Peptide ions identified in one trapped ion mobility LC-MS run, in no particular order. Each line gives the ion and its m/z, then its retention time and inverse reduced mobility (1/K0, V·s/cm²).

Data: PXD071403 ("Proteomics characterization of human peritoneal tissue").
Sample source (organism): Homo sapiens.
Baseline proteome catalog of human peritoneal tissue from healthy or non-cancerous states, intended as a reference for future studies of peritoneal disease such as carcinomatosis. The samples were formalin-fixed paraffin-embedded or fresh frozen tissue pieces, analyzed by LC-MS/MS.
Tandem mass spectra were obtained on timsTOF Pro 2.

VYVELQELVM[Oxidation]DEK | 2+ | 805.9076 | 66.3 min | 1.058
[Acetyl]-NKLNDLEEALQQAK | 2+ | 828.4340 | 74.8 min | 1.064
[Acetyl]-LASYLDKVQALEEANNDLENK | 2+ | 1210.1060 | 77.1 min | 1.302